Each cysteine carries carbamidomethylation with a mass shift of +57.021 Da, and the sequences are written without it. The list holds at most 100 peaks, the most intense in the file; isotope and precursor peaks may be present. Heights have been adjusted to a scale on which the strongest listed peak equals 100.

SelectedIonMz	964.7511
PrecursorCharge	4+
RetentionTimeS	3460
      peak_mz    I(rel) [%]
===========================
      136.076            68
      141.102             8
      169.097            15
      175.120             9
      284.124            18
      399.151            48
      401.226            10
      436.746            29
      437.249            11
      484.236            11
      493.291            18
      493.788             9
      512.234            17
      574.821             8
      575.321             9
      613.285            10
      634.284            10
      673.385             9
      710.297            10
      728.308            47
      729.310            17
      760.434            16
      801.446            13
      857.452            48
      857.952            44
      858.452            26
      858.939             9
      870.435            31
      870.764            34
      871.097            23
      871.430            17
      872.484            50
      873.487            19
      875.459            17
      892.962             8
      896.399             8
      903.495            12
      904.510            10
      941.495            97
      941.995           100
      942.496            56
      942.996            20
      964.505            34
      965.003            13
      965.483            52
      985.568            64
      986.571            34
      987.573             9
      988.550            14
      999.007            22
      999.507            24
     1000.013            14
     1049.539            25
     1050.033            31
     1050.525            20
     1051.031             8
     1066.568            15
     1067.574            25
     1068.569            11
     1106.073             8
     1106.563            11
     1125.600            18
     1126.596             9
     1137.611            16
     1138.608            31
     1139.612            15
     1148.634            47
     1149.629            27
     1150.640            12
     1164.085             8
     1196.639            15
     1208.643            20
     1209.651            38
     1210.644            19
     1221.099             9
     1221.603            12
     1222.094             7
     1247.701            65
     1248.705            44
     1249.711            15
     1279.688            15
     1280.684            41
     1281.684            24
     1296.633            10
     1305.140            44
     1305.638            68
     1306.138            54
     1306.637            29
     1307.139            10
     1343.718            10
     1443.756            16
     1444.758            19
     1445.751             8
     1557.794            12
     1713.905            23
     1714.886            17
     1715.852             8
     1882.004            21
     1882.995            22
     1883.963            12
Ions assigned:
y18++ 13C	941.995
y18++	941.495
immonium Y	136.076
y25++ 13C	1305.638
b12	1247.701
b10	985.568
y18++ 13C2	942.496
y25++ 13C2	1306.138
b9	872.484
int(PADD)	399.151
y16++	857.452
b11	1148.634
b12 13C	1248.705
y16++ 13C	857.952
y25++	1305.140
y25+++ 13C	870.764
b10 13C	986.571
y20++ 13C	1050.033
y25+++	870.435
b9++	436.746
y25++ 13C3	1306.637
b11 13C	1149.629
y16++ 13C2	858.452
y20++	1049.539
y19++ 13C	999.507
y25+++ 13C2	871.097
y16	1713.905
y18 13C	1882.995
y19++	999.007
y18	1882.004
y18++ 13C3	942.996
b9 13C	873.487
y13	1444.758
y10	1125.600
int(PAD)	284.124
b10++	493.291
int(PADDL)	512.234
y8	875.459
y25+++ 13C3	871.430
y7	760.434
b12 13C2	1249.711
y11	1196.639
b2-NH3	169.097
y9	988.550
y19++ 13C2	1000.013
b8	801.446
b11 13C2	1150.640
y23++ 13C	1221.603
b9++ 13C	437.249
int(PADDLT)	613.285
b8++	401.226
y25-NH3++	1296.633
y12	1343.718
y1	175.120
b10 13C2	987.573
y10 13C	1126.596
b10++ 13C	493.788
b7	673.385
b11++ 13C	575.321
y23++	1221.099
y17++	892.962
b11++	574.821
y13 13C	1445.751
y21++	1106.073
y23++ 13C2	1222.094
First choice: KGSITSVQAIYVPADDLTDPAPATTFAHLDANTVLSR (prob. 0.99)
Formula: C170H271N45O57 | Precursor mass error: +1.6 ppm | Explained intensity: 73% | Residues the ladder does not order: K1-V7, P13-A14, P22-T24, A31-S36
Probable co-eluting peptide: VGLTNYAAAYCTGLLLAR, charge 2, m/z 964.01; its peaks: y9 1066.568, y10 1137.611, y11 1208.643, y12 1279.688

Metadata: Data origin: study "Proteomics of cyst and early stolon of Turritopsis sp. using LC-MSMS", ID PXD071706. Experimental condition: organism: Turritopsis sp; material: early stolon; treatment: mechanical injury. Peptides were produced with trypsin as the protease. The instrument was LTQ Orbitrap, and the fragmentation method was HCD.